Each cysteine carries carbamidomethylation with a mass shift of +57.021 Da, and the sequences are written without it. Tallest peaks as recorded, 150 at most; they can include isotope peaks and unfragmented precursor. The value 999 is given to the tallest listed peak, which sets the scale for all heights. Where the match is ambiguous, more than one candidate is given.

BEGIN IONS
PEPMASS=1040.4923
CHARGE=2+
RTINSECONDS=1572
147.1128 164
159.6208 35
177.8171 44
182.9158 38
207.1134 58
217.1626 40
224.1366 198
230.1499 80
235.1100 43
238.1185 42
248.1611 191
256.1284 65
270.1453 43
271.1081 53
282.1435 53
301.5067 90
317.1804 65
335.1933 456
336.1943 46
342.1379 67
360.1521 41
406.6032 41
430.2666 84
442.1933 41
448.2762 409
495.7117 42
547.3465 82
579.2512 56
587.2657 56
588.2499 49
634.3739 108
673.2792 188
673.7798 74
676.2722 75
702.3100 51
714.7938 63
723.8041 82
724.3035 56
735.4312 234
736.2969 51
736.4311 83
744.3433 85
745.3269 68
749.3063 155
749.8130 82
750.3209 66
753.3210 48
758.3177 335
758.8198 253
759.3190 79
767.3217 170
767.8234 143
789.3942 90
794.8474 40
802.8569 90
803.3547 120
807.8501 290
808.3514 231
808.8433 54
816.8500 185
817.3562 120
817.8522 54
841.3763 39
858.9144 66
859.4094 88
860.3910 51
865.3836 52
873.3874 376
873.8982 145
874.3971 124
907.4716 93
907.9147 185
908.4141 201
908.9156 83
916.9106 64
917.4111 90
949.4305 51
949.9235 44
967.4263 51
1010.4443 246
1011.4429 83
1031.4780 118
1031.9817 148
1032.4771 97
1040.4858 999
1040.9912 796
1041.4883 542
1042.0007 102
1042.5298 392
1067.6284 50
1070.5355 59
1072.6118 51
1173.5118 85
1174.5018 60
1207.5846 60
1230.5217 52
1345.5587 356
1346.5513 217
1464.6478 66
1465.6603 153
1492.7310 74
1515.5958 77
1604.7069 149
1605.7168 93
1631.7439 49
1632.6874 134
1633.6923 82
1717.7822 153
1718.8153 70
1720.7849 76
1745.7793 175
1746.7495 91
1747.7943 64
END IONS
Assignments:
mz,ion
147.1128,y1
207.1134,a2
230.1499,y2-H2O
235.1100,b2
248.1611,y2
317.1804,y3-H2O
335.1933,y3
336.1943,y3 M+1
430.2666,y4-H2O
448.2762,y4
547.3465,y5
587.2657,b9^2
588.2499,b5
634.3739,y6
673.2792,b11^2
673.7798,b11^2 M+1
714.7938,b12-H2O^2
723.8041,b12^2
724.3035,b12^2 M+1
735.4312,y7
736.4311,y7 M+1
744.3433,b6
758.3177,b13-H2O^2
758.8198,b13-H2O^2 M+1
759.3190,b13-H2O^2 M+2
767.3217,b13^2
767.8234,b13^2 M+1
807.8501,b14-H2O^2
808.3514,b14-H2O^2 M+1
816.8500,b14^2
817.3562,b14^2 M+1
817.8522,b14^2 M+2
858.9144,y15^2
859.4094,y15^2 M+1
873.3874,b7
874.3971,b7 M+1
907.4716,y9
907.9147,b16-H2O^2
908.4141,b16-H2O^2 M+1
908.9156,b16-H2O^2 M+2
916.9106,b16^2
917.4111,b16^2 M+1
967.4263,b17^2
1010.4443,b8
1011.4429,b8 M+1
1031.4780,p-H2O^2
1031.9817,p-H2O^2 M+1
1032.4771,p-H2O^2 M+2
1040.4858,p^2
1040.9912,p^2 M+1
1041.4883,p^2 M+2
1070.5355,y10
1173.5118,b9
1207.5846,y11
1230.5217,b10
1345.5587,b11
1346.5513,b11 M+1
1492.7310,y13
1515.5958,b13-H2O
1604.7069,a14
1605.7168,a14 M+1
1632.6874,b14
1633.6923,b14 M+1
1717.7822,a15
1745.7793,b15
Best hit: SFESHREHYGDTSVLSTK
Confidence in the match: 99%
Mods: none; Molecular formula: C89H134N26O32; Error: +2.1 ppm; Share of listed intensity explained: 75%; Cleavages seen: 15 of 17; Order taken from the database: S1-F2, S4-H5

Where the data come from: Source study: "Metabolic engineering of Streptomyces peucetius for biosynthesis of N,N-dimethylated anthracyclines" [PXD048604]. Sample: Streptomyces peucetius subsp. caesius. Digestion: trypsin. Fragmentation: HCD; instrument: Q Exactive HF.